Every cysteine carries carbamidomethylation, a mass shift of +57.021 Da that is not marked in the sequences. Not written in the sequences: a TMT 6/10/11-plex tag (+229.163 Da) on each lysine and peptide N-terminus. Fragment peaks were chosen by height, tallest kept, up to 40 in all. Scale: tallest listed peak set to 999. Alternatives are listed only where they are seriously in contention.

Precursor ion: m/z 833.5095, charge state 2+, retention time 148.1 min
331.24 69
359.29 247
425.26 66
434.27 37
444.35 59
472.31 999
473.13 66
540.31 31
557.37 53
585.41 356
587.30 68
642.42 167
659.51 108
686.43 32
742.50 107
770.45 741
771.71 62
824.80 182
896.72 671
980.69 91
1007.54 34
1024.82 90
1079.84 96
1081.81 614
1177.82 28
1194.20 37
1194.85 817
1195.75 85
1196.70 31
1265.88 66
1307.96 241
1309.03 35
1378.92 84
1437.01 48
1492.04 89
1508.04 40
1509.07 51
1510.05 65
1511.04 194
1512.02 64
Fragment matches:
y5+: 587.30
y6+ +V: 686.43
y8+ +PL: 896.72
y9+ +Q: 1024.82
y10+ +G: 1081.81
y11+ +L: 1194.85
y12+ +L: 1307.96
b1+ +E: 359.29
b3+ +LL: 585.41
b4+ +G: 642.42
b5+ +Q: 770.45
b7+ +PL: 980.69
b8+ +V: 1079.84
b10+ +DA: 1265.88
b11+ +L: 1378.92
b12+ +I: 1492.04
a1+: 331.24
a2+: 444.35
a3+: 557.37
a5+: 742.50
y4+ or b2+: 472.31
precursor-H2O++: 824.80
y11+ iso1: 1195.75
y12+ iso1: 1309.03
Putative peptide: ELLGQPLVDALIR (prob. 99%)
Modifications: only the fixed ones
Calculated monoisotopic mass: 1665.0028 Da
Bonds covered: 10 of 12
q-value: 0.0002
Observed mass: 1665.004 Da
Order not shown by the fragments: P6-L7, D9-A10

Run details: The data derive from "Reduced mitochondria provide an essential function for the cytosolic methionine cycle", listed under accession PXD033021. organism=Paratrimastix pyriformis. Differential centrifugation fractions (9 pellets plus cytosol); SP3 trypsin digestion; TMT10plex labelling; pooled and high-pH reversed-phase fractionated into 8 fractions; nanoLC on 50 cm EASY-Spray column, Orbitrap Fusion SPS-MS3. Sample conditions: material: cells; tmt channels: differential centrifugation subcellular fractions (LOPIT). The peptides come from proteins digested with trypsin. Mass spectrometer Orbitrap Fusion, fragmentation CID. The fragment scans are low resolution (about ±0.5 m/z).